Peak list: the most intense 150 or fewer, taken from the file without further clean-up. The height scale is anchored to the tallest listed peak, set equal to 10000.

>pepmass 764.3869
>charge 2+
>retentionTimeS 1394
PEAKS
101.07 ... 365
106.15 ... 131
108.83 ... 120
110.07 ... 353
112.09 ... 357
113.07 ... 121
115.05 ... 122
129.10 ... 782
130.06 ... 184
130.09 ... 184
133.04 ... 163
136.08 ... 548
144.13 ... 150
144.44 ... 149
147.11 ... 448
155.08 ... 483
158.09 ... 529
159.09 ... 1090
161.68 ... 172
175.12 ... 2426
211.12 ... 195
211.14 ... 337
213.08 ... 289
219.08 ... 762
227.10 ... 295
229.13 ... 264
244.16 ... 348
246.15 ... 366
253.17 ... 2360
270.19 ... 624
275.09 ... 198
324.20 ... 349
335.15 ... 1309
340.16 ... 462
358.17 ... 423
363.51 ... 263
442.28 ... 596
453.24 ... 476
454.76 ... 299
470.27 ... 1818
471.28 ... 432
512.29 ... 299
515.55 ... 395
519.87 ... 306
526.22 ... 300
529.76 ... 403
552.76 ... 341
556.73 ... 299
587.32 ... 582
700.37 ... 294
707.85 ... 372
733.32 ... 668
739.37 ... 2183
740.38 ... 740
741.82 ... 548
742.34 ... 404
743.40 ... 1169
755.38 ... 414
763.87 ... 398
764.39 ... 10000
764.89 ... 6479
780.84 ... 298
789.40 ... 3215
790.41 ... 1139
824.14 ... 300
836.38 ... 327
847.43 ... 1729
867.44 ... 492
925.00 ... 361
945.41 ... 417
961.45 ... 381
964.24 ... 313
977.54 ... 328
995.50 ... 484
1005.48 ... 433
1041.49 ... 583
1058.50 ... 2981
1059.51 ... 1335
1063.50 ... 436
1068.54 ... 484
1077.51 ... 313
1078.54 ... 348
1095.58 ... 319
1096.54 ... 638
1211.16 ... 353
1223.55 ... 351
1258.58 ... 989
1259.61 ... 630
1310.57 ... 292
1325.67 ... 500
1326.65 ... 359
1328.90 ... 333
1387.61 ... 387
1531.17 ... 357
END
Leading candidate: LRAEPGDGAQTWAR
Confidence in the match: 0.99
PTMs: none
Elemental formula: C65H102N22O21
Calculated monoisotopic mass: 1526.7590 Da
Precursor mass error: +0.2 ppm
Matched intensity: 67%
Bonds covered: 10 of 13
Measured neutral mass: 1526.759 Da
Order not fixed by the main ion series: A3-E4, G6-D7, G8-A9
Assigned peaks: 175.12 y1; 246.15 y2; 789.40 y7; 961.45 y9; 1058.50 y10; 529.76 y10++; 1258.58 y12; 707.85 y13++; 270.19 b2; 470.27 b4; 739.37 b7; 867.44 b9; 995.50 b10; 1096.54 b11; 158.09 y1-NH3; 229.13 y2-NH3; 1041.49 y10-NH3; 253.17 b2-NH3; 324.20 b3-NH3; 453.24 b4-NH3; 1078.54 b11-H2O; 442.28 a4; 1068.54 a11; 755.38 precursor-H2O++; 764.39 precursor++; 155.08 PG internal; 227.10 EP internal; 358.17 GAQT internal; 101.07 Q immonium; 112.09 R-NH3 immonium; 159.09 W immonium; 471.28 b4 13C; 740.38 b7 13C; 764.89 precursor++ 13C; 790.41 y7 13C; 1059.51 y10 13C

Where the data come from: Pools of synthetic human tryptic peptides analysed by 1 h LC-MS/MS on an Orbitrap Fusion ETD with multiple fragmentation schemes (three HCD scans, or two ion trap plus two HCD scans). Conditions of this sample: run type: standard. MS2 fragmentation method: HCD. Origin: chemical peptide synthesis.